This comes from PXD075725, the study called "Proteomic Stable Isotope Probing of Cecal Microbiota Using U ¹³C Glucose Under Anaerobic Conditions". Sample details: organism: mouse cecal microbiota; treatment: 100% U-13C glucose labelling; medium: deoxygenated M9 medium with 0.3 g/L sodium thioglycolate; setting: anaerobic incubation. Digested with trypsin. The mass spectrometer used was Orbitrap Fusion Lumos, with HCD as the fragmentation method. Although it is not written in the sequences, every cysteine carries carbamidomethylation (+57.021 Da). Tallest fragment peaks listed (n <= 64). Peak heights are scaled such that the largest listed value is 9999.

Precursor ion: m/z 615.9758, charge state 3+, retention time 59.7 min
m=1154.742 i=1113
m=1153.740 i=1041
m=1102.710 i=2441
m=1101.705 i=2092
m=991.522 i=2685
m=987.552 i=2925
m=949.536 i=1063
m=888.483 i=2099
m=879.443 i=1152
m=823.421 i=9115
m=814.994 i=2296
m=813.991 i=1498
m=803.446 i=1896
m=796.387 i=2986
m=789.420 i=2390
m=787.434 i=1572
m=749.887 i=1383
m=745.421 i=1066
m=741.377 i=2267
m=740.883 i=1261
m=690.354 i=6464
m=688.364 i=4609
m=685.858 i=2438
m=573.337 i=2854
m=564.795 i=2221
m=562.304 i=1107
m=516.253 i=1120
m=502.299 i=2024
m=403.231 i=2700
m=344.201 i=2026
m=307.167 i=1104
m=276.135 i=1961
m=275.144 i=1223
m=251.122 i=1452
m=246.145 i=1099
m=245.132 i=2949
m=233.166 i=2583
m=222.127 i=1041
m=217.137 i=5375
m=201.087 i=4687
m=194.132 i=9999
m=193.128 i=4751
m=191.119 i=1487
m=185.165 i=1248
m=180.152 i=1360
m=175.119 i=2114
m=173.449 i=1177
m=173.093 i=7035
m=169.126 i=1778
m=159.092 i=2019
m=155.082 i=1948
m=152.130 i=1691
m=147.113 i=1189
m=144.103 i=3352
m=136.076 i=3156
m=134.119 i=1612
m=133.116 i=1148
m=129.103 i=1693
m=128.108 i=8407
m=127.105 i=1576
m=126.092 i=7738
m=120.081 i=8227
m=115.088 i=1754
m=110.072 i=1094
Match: AEFQLEHGFVDAVVER
Assignment confidence: secure
Modified residues: none
Calculated mass: 1844.9057 Da
Mass error: -0.1 ppm
Bond coverage: 11 of 15
Marked peaks:
110.072,immonium H
120.081,immonium F
173.093,a_2
175.119,y_1
201.087,b_2
403.231,y_3
502.299,y_4
564.795,y_10^2
573.337,y_5
685.858,y_12^2
688.364,y_6
740.883,y_13-H2O^2
741.377,y_13-NH3^2
749.887,y_13^2
787.434,y_7
823.421,y_14^2
991.522,y_9